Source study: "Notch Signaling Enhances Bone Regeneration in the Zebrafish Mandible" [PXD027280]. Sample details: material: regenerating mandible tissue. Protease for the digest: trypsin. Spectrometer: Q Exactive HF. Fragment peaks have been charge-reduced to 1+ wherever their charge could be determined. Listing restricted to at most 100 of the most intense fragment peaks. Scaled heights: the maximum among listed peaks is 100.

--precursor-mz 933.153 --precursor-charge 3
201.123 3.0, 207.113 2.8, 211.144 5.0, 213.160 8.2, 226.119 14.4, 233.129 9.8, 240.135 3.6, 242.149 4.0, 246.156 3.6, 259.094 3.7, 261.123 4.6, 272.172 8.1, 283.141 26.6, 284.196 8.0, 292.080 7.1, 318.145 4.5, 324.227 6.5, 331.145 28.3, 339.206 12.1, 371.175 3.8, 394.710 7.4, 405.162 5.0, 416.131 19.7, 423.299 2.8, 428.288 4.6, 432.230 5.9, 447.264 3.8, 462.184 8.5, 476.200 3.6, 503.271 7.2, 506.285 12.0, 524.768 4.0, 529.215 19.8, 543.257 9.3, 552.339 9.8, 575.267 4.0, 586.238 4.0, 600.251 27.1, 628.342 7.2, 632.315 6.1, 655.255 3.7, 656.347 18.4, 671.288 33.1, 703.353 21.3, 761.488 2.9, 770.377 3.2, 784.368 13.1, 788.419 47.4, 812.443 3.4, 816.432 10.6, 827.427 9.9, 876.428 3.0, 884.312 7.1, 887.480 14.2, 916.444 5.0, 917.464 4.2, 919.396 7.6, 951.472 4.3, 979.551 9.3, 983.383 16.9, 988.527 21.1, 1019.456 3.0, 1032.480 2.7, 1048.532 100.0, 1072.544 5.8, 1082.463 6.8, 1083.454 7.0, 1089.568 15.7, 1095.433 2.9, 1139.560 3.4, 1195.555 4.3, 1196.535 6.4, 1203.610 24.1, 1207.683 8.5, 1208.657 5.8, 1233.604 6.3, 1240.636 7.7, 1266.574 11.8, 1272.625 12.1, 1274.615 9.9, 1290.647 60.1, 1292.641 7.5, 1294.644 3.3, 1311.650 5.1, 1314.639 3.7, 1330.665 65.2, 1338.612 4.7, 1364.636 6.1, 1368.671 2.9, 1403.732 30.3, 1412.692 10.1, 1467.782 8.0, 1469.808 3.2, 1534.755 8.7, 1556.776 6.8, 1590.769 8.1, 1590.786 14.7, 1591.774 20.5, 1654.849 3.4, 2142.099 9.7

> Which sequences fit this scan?
GPYPQIPIIVEPYPGQPYPGQPHPR
Confidence: very strong, 99%

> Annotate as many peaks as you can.
272.17 (y2), 506.29 (y4), 788.42 (y7), 394.71 (y7(2+)), 951.47 (y8), 1048.53 (y9), 524.77 (y9(2+)), 1233.60 (y11), 1330.67 (y12), 1590.79 (y14), 2142.10 (y19), 1240.64 (y22(2+)), 318.15 (b3), 543.26 (b5), 656.35 (b6), 979.55 (b9), 1207.68 (b11), 1467.78 (b13), 628.34 (a6), 283.14 (internal PGQ), 324.23 (internal IPI), 339.21 (internal PQI), 423.30 (internal PIIV), 552.34 (internal PIIVE)

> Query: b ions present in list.
b3, b5, b6, b9, b11 and b13.

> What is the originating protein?
Fibrillin-1 (fbn1, A0AC58HW06), residues 440 to 464.